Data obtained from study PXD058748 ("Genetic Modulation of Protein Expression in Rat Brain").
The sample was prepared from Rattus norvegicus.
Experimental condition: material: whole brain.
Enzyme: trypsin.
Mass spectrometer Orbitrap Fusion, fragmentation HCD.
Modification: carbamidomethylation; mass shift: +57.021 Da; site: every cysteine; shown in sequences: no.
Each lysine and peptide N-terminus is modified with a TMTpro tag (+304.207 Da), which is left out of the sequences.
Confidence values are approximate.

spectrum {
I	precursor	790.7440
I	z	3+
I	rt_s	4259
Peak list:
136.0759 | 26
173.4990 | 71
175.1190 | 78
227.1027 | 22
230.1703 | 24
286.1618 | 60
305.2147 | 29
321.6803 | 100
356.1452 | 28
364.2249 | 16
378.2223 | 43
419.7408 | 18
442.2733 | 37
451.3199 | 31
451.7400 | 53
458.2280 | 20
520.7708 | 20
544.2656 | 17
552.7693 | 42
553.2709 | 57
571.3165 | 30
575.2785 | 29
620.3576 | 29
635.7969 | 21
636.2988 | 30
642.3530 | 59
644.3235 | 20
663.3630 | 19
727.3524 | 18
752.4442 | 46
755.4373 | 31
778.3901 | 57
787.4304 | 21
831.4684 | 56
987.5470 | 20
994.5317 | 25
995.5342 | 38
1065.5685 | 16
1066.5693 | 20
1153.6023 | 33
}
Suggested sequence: SGVDDHPEELSLLVPTSDR
Confidence: 90%
Runners-up: none
Mods: only the fixed ones
Formula: C95[13C]7H165N25[15N]2O37
Precursor mass error: +2.8 ppm
Matched intensity: 23%
Bonds covered: 8 of 18
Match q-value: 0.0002
Annotation:
y1	175.1190
cleaved tag	305.2147
b6²⁺	458.2280
y5	575.2785
b9²⁺	635.7969
b9²⁺ iso1	636.2988
b4	663.3630
b5	778.3901
y7	787.4304
y9	987.5470
Likely interfering peptide: HEALM[+15.9949]SDLSAYGSSIQALR [z=3] - b2 571.3165, b3 642.3530, b4 755.4373, y8 831.4684, y9 994.5317, y10 1065.5685